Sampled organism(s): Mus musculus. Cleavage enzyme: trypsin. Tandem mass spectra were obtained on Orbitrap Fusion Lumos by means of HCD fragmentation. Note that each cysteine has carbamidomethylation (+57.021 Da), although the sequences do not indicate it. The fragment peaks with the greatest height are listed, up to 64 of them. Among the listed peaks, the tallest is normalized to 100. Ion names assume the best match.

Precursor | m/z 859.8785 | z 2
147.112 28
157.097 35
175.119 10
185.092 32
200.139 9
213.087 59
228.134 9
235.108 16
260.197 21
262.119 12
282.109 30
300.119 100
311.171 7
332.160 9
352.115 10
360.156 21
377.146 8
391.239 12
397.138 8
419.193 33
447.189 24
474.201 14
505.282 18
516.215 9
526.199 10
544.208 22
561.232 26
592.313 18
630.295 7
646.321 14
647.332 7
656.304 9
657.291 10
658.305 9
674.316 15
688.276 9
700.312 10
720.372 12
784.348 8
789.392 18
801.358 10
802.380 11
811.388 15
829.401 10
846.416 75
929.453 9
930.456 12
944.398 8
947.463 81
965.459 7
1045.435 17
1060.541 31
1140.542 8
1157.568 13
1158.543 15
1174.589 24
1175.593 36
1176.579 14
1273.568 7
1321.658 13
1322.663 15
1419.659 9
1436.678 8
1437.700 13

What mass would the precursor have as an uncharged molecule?
1717.742 Da; that is (m/z − 1.00728) times 2.

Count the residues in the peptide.
The peptide is 15 residues long.

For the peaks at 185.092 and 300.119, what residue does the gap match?
The step is 115.027; aspartate (D) has residue mass 115.027 and matches it.

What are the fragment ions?
y1 +K (147.112), y2 +L (260.197), y3 +M (391.239), y4 +N (505.282), y5 +S (592.313), y6 +Q (720.372), y8 +GS(+79.97) (944.398), y9 +T (1045.435), b2 +SP (185.092), b3 +D (300.119), b4 +F (447.189), b5 +N (561.232), b6 +L (674.316), y7-H3PO4 (789.392), y8-H3PO4 (846.416), y9-H3PO4 (947.463), y10-H3PO4 (1060.541), y11-H3PO4 (1174.589), y12-H3PO4 (1321.658), y13-H3PO4 (1436.678), b3-H2O (282.109), b5-NH3 (544.208), b6-H2O (656.304), b6-NH3 (657.291), a2 (157.097), a4 (419.193), a6 (646.321), int. NL-CO (200.139), int. PD (213.087), int. NL (228.134), int. FN (262.119), int. PDF (360.156), int. DFN (377.146), int. PDFN (474.201), y12-H3PO4 13C (1322.663)

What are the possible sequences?
SPDFNLTGS(+79.97)QSNMLK
ID confidence: confident
Could also be: n/a